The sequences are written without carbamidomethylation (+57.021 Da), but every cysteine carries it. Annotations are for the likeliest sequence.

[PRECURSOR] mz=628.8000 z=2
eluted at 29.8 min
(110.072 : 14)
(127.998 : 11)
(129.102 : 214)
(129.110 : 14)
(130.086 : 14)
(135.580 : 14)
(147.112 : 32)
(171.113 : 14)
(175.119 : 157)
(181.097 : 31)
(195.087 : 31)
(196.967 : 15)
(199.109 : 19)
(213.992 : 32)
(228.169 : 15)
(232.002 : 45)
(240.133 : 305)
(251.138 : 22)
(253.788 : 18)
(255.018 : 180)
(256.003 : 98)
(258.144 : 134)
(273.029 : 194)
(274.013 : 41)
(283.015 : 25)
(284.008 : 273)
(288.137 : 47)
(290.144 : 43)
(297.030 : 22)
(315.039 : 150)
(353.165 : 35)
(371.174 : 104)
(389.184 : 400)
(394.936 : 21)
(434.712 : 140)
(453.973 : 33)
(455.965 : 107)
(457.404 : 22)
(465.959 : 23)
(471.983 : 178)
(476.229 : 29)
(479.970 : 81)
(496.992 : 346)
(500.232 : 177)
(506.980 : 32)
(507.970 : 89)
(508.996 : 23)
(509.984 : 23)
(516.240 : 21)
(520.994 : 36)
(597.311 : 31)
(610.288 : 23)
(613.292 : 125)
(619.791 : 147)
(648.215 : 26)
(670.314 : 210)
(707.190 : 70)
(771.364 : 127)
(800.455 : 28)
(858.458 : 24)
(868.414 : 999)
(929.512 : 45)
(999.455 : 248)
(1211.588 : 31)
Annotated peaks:
ion	m/z
y8	868.414
b3	389.184
b2-H2O	240.133
y9	999.455
y6	670.314
y9 2+	500.232
y1	175.119
precursor-H2O 2+	619.791
y8 2+	434.712
b2	258.144
y7	771.364
y5	613.292
b3-H2O	371.174
y2	290.144
int. PT-H2O	181.097
y4	516.240
int. PT	199.109
int. PT-CO	171.113
Peptide candidates:
#1 Q(+0.98)KMPTGPPEDR, 0.99
Modifications: deamidation on Q1; Molecular formula: C52H85N15O19S; Bond coverage: 8 of 10; Protein match: Aspartate-rich protein 1 (DRICH1, Q6PGQ1); Species: Homo sapiens

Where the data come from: The sample comes from Homo sapiens. MS2 fragmentation method: HCD.